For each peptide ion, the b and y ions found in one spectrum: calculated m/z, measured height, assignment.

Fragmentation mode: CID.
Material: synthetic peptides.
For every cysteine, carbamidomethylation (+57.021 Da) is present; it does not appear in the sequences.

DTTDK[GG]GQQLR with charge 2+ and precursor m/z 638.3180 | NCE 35
217.0819 | 50 b2; 288.2030 | 220 y2; 318.1296 | 20 b3; 416.2616 | 350 y3; 422.2434 | 260 y6(2+); 430.6909 | 20 b7(2+); 433.1565 | 90 b4; 479.7569 | 260 y7(2+); 530.2807 | 570 y8(2+); 544.3202 | 180 y4
580.8046 | 1000 y9(2+); 601.3416 | 970 y5; 675.2944 | 200 b5; 732.3159 | 50 b6; 843.4796 | 340 y6; 860.3745 | 130 b7; 958.5065 | 180 y7; 988.4330 | 150 b8; 1059.5542 | 60 y8; 1101.5171 | 180 b9

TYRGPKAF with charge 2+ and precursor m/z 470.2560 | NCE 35
166.0863 | 100 y1; 237.1234 | 170 y2; 265.1183 | 20 b2; 338.2005 | 10 y6(2+); 352.1979 | 270 b6(2+); 365.2183 | 10 y3; 387.7165 | 1000 b7(2+); 421.2194 | 30 b3; 462.2711 | 490 y4; 478.2408 | 10 b4
519.2925 | 20 y5; 575.2936 | 10 b5; 675.3937 | 50 y6; 703.3886 | 310 b6; 774.4257 | 50 b7

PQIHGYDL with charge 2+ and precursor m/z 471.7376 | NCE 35
226.1186 | 110 b2; 238.6344 | 10 b4(2+); 247.1288 | 190 y2; 267.1452 | 20 b5(2+); 339.2027 | 80 b3; 348.6768 | 80 b6(2+); 359.1819 | 20 y6(2+); 406.1903 | 1000 b7(2+); 410.1922 | 20 y3; 476.2616 | 70 b4
533.2831 | 70 b5; 604.2725 | 90 y5; 696.3464 | 190 b6; 717.3566 | 90 y6; 811.3734 | 120 b7; 845.4152 | 30 y7

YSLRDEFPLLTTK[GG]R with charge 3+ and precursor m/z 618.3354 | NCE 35
175.1190 | 30 y1; 251.1026 | 10 b2; 259.6559 | 30 y3(2+); 310.1797 | 40 y4(2+); 366.7218 | 130 y5(2+); 382.6823 | 60 b6(2+); 417.2568 | 220 y2; 423.2638 | 120 y6(2+); 456.2165 | 110 b7(2+); 471.7902 | 1000 y7(2+)
504.7429 | 560 b8(2+); 518.3045 | 690 y3; 520.2878 | 70 b4; 545.3244 | 170 y8(2+); 561.2849 | 690 b9(2+); 609.8457 | 250 y9(2+); 635.3148 | 80 b5; 667.3591 | 20 y10(2+); 668.3508 | 160 b11(2+); 718.8746 | 80 b12(2+)
732.4363 | 970 y5; 745.4097 | 30 y11(2+); 764.3574 | 160 b6; 801.9517 | 60 y12(2+); 839.9436 | 90 b13(2+); 845.5203 | 240 y6; 911.4258 | 750 b7; 942.5731 | 130 y7; 1008.4785 | 30 b8; 1089.6415 | 20 y8
1121.5626 | 260 b9; 1234.6466 | 40 b10

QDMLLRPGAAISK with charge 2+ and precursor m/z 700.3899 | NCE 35
234.1448 | 110 y2; 347.2289 | 70 y3; 400.2429 | 190 y8(2+); 418.2660 | 70 y4; 456.2420 | 30 b8(2+); 489.3031 | 80 y5; 491.7606 | 130 b9(2+); 513.3269 | 50 y10(2+); 527.2791 | 80 b10(2+); 546.3246 | 30 y6
583.8212 | 10 b11(2+); 627.3372 | 60 b12(2+); 636.3607 | 20 y12(2+); 643.3774 | 610 y7; 757.4025 | 1000 b6; 799.4785 | 30 y8; 854.4553 | 20 b7; 911.4767 | 50 b8; 912.5625 | 30 y9; 982.5139 | 150 b9
1025.6466 | 30 y10; 1053.5510 | 380 b10; 1166.6350 | 370 b11; 1253.6671 | 100 b12; 1271.7140 | 30 y12

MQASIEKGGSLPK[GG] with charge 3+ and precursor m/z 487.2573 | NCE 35
260.1064 | 200 b2; 261.1557 | 140 y1; 331.1435 | 80 b3; 358.2085 | 1000 y2; 400.7349 | 40 y7(2+); 418.1755 | 30 b4; 423.2129 | 10 b8(2+); 451.7237 | 10 b9(2+); 465.2562 | 40 y8(2+); 471.2926 | 50 y3
495.2397 | 10 b10(2+); 521.7982 | 40 y9(2+); 531.2595 | 40 b5; 551.7817 | 120 b11(2+); 558.3246 | 20 y4; 565.3142 | 150 y10(2+); 600.3081 | 30 b12(2+); 600.8328 | 650 y11(2+); 615.3461 | 80 y5; 660.3021 | 50 b6
664.8621 | 250 y12(2+); 672.3675 | 60 y6; 788.3971 | 10 b7; 800.4625 | 10 y7; 845.4186 | 10 b8; 989.4720 | 20 b10; 1102.5562 | 20 b11

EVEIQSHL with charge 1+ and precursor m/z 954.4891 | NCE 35
269.1608 | 80 y2; 356.1928 | 402 y3; 358.1609 | 46 b3; 471.2449 | 92 b4; 484.2514 | 345 y4; 597.3355 | 575 y5; 599.3035 | 103 b5; 686.3356 | 172 b6; 726.3781 | 345 y6; 823.3945 | 1000 b7
825.4465 | 126 y7